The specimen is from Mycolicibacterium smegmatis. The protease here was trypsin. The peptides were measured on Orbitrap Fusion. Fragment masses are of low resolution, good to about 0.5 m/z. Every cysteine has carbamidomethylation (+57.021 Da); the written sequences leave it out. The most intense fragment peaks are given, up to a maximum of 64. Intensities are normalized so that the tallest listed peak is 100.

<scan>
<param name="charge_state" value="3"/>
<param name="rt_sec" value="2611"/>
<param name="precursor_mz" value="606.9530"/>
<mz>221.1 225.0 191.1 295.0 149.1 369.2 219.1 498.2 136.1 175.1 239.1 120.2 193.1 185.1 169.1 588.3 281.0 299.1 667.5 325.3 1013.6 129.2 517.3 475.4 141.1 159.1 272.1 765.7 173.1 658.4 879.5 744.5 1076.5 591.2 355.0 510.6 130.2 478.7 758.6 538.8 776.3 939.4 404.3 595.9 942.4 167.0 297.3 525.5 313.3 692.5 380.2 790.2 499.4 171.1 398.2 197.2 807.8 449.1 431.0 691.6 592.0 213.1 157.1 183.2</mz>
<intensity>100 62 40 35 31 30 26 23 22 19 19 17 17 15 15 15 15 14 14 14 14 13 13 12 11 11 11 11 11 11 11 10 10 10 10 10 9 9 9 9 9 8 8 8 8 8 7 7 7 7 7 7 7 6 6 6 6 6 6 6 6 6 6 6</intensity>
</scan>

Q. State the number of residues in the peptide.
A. 15 residues.

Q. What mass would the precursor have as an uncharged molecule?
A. It is 1817.837 Da, since (m/z − 1.00728) × 3 gives that value.

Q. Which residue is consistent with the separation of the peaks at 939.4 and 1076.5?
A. A gap of 137.1 fits histidine (H), residue mass 137.1.

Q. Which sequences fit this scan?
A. AFAPVQEHYYDEPPR (99%)

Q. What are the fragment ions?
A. 175.1 (y1), 272.1 (y2), 369.2 (y3), 498.2 (y4), 776.3 (y6), 939.4 (y7), 1076.5 (y8), 538.8 (y8^2), 667.5 (y10^2), 219.1 (b2), 157.1 (y1-H2O), 658.4 (y10-H2O^2), 191.1 (a2), 765.7 (y12^2 or b13-H2O^2), 120.2 (imm F), 136.1 (imm Y), 499.4 (y4+i)

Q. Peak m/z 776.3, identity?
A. The ion y6 accounts for m/z 776.3: the last 6 residues (YDEPPR), charge 1+.

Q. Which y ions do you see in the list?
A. y1, y2, y3, y4, y6, y7, y8 and y10.

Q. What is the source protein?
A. Aminotransferase class-III (MSMEG_5211, A0R2R8), residues 562 to 576.

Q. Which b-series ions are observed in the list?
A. b2.